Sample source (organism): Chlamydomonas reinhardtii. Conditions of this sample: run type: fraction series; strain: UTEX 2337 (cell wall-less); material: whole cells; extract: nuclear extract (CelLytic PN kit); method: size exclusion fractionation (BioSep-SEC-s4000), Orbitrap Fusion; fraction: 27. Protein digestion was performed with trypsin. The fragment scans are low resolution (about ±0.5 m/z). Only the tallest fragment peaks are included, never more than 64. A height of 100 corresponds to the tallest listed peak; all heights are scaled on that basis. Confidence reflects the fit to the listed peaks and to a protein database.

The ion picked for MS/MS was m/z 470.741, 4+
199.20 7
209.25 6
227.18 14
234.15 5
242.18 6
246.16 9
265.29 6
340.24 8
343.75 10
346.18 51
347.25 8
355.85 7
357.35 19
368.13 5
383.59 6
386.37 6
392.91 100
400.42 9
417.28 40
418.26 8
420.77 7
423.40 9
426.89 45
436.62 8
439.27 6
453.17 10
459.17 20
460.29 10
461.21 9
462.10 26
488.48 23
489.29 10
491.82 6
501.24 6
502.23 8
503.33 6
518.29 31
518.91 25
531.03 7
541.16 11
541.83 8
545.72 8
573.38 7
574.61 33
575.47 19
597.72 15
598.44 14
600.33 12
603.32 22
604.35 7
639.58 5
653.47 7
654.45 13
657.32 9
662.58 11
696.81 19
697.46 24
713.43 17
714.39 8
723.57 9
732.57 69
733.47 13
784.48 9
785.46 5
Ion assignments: 346.18 y3; 417.28 y4; 488.48 y5; 603.32 y6; 423.40 y8^2+; 491.82 y9^2+; 597.72 y11^2+; 662.58 y12^2+; 343.75 b6^2+; 400.42 b7^2+; 518.29 b9^2+; 574.61 b10^2+; 639.58 b11^2+; 426.89 b11^3+; 696.81 b12^2+; 723.57 b13-H2O^2+; 732.57 b13^2+ or y7; 418.26 y4 iso1; 489.29 y5 iso1; 604.35 y6 iso1
Best hit: HKGSFEIVHIEDAAGNR
Probability: 99%
PTMs: none
Molecular formula: C81H126N26O26
Matched intensity: 44%
Bond coverage: 10 of 16
Protein: 40S ribosomal protein S4 (CHLRE_06g308250v5, A8IMP6)
Taxon: Chlamydomonas reinhardtii